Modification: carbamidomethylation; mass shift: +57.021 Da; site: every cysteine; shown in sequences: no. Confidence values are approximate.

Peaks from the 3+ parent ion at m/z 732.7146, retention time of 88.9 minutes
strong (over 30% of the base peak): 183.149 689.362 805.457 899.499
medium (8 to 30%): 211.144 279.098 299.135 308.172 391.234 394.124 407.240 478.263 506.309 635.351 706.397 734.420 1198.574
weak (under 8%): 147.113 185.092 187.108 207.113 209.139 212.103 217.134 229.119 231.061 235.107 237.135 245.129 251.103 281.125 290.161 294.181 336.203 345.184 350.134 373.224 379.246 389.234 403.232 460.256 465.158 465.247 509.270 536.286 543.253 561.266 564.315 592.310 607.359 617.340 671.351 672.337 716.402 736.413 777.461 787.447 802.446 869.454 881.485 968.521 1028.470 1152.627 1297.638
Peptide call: GLHVVEVAYDDVPIPNSPFK, 99%
PTMs: none
Calculated mass: 2195.1263 Da
Mass error: -2.0 ppm
Bond coverage: 16 of 19
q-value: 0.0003
Protein: Filamin B (FLNB, A0A5F5PVA4)
Taxon: Equus caballus
Order not shown by the fragments: G1-H3
Assignments:
m/z 689.362: y6
m/z 899.499: y8
m/z 183.149: PI-28 internal
m/z 805.457: b8
m/z 635.351: b6
m/z 734.420: b7
m/z 308.172: b3
m/z 407.240: b4
m/z 391.234: y3
m/z 506.309: b5
m/z 1198.574: b11
m/z 394.124: YDD internal
m/z 299.135: PNS internal
m/z 478.263: y4
m/z 211.144: PI internal
m/z 279.098: YD internal
m/z 207.113: AY-28 internal
m/z 672.337: y6-17
m/z 671.351: y6-18
m/z 802.446: y7
m/z 212.103: PN internal
m/z 217.134: PF-28 internal
m/z 235.107: AY internal
m/z 460.256: y4-18
m/z 147.113: y1
m/z 290.161: b3-18
m/z 968.521: b9
m/z 345.184: y6(2+)
m/z 245.129: PF internal
m/z 777.461: a8
m/z 379.246: a4
m/z 543.253: PNSPF internal
m/z 592.310: y5
m/z 1297.638: b12
m/z 237.135: HV internal
m/z 294.181: y2
m/z 607.359: a6
m/z 509.270: PIPNS internal
m/z 281.125: PNS-18 internal
m/z 465.158: AYDD internal
m/z 231.061: DD internal
m/z 787.447: b8-18
m/z 465.247: HVVE internal
m/z 350.134: AYD internal
m/z 716.402: b7-18
m/z 617.340: b6-18
m/z 373.224: y3-18
m/z 209.139: HV-28 internal
m/z 881.485: y8-18
m/z 185.092: SP internal
m/z 251.103: YD-28 internal
m/z 403.232: b8(2+)
m/z 336.203: HVV internal
m/z 389.234: b4-18
m/z 229.119: VE internal

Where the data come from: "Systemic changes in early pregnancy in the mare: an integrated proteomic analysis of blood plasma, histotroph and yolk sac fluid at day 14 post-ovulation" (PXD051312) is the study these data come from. The biological material was derived from Equus caballus. Protein cleavage by trypsin. Precursor fragmentation: HCD.